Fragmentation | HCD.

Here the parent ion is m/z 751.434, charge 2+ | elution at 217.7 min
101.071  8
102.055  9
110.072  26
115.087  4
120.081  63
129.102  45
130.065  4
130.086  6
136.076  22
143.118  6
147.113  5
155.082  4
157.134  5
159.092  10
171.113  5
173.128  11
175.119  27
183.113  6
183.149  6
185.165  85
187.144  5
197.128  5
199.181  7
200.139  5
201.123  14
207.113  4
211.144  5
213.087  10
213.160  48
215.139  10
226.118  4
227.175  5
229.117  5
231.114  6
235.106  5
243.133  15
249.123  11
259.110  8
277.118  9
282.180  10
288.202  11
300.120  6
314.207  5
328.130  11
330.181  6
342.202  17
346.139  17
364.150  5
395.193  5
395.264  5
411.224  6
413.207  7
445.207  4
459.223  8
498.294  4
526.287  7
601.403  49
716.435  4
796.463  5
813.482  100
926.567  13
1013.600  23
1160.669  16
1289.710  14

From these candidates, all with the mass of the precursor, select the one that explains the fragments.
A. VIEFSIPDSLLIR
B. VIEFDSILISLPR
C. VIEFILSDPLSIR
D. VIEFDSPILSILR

A. Number of matched b and y ions: 11 for A, 6 for B, 7 for C and 8 for D.

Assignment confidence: confident, 99%
Fragment matches:
| m/z | ion |
|---|---|
| 175.119 | y1+ |
| 288.202 | y2+ |
| 601.403 | y5+ |
| 716.435 | y6+ |
| 813.482 | y7+ |
| 926.567 | y8+ |
| 1013.600 | y9+ |
| 1160.669 | y10+ |
| 1289.710 | y11+ |
| 213.160 | b2+ |
| 342.202 | b3+ |
| 796.463 | y7-NH3+ |
| 498.294 | y9-H2O++ |
| 185.165 | a2+ |
| 314.207 | a3+ |
| 173.128 | SI-CO internal |
| 183.113 | SI-H2O internal |
| 183.149 | IP-CO internal |
| 199.181 | LL-CO internal |
| 201.123 | SI internal |
| 207.113 | FS-CO internal |
| 211.144 | IP internal |
| 213.087 | PD internal |
| 215.139 | IE-CO internal |
| 227.175 | LL internal |
| 235.106 | FS internal |
| 243.133 | IE internal |
| 249.123 | EF-CO internal |
| 259.110 | EF-H2O internal |
| 277.118 | EF internal |
| 300.120 | PDS internal |
| 346.139 | EFS-H2O internal |
| 364.150 | EFS internal |
| 526.287 | PDSLL internal |
| 102.055 | immonium E |
| 120.081 | immonium F |